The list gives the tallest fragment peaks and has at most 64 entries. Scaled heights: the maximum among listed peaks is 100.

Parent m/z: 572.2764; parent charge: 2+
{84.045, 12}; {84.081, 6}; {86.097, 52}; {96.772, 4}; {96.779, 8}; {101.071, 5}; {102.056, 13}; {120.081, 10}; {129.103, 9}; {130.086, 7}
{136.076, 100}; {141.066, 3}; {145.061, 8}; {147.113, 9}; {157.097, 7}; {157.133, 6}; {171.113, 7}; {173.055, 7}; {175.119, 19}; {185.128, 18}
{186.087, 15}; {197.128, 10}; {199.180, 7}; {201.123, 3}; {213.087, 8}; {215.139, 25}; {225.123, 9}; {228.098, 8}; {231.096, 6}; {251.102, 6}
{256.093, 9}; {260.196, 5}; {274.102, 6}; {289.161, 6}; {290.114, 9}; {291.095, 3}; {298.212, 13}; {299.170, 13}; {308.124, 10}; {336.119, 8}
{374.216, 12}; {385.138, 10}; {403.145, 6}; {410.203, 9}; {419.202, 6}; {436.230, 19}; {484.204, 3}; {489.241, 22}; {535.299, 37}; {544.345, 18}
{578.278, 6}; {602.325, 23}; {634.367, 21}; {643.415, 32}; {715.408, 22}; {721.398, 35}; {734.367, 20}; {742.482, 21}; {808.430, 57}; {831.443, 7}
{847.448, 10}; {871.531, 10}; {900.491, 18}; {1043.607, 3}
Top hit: N[Deamidated]GYSSVVFNR
Confidence: confident
Runners-up: none close
PTMs: deamidation on N1
Elemental formula: C50H74N14O17
Calculated monoisotopic mass: 1142.5356 Da
Share of listed intensity explained: 37%
Backbone bonds with an ion: 8 of 9
Residues the ladder does not order: N1-G2
Matched peaks:
immonium F: 120.08
immonium Y: 136.08
a2: 145.06
b2: 173.06
y1: 175.12
y2: 289.16
a3: 308.12
b3: 336.12
y3-17: 419.20
y3: 436.23
y4: 535.30
y5: 634.37
y6: 721.40
y7: 808.43

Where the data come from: The digestion used trypsin. Tandem mass spectra were obtained on Q Exactive by means of HCD fragmentation.